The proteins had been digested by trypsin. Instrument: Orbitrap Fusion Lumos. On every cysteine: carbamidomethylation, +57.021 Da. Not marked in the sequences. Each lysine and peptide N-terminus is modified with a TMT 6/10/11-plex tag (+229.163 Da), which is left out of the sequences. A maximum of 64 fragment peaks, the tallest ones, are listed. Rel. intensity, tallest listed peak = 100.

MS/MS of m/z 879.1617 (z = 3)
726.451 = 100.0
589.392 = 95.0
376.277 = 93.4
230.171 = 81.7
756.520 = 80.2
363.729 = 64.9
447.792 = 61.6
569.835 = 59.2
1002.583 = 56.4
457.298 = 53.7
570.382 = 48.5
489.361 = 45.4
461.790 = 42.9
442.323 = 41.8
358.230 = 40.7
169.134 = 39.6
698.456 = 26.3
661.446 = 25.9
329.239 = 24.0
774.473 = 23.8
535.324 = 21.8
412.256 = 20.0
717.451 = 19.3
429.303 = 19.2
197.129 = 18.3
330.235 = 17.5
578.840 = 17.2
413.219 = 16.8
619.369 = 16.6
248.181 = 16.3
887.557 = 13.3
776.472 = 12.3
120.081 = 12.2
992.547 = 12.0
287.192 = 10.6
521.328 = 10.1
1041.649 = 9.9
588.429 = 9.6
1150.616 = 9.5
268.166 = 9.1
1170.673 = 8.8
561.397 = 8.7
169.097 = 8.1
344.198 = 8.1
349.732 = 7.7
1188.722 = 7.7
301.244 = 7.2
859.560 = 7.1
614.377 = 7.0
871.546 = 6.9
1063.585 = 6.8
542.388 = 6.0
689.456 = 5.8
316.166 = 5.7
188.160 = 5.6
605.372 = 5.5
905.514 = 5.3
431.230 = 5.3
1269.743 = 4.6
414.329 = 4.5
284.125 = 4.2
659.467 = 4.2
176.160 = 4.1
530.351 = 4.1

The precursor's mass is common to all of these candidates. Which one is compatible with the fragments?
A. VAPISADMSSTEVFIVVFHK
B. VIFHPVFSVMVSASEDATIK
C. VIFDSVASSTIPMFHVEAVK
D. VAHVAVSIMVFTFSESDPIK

VIFHPVFSVMVSASEDATIK, choice B. Matches among the b and y ions: 2 for A, 17 for B, 4 for C and 3 for D.

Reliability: firm, 99%
Interpreted peaks: F immonium = 120.08, int PV-CO = 169.13, int PV = 197.13, cleaved tag = 230.17, y3-NH3²⁺ = 287.19, a1 = 301.24, b1 = 329.24, int PVF = 344.20, b4²⁺ = 363.73, y1 = 376.28, b5²⁺ = 412.26, a2 = 414.33, int PVFS = 431.23, b2 = 442.32, b6²⁺ = 461.79, y2 = 489.36, b7²⁺ = 535.32, a3 = 561.40, b8-H2O²⁺ = 569.84, b8²⁺ = 578.84, b3 = 589.39, b9-H2O²⁺ = 619.37, y4 = 661.45, a4 = 698.46, b4 = 726.45, y5 = 776.47, y6 = 905.51, y7 = 992.55, y8 = 1063.59, y9 = 1150.62
Another precursor seems to contribute: GAVLFGLDPAVIK/2 at m/z 879.55, with b2 = 358.23, b3 = 457.30, b4 = 570.38, y3 = 588.43, y4 = 659.47, b5 = 717.45, y5 = 756.52, b6 = 774.47, y6 = 871.55, b7 = 887.56, b8 = 1002.58, y8 = 1041.65, b10 = 1170.67, y9 = 1188.72, b11 = 1269.74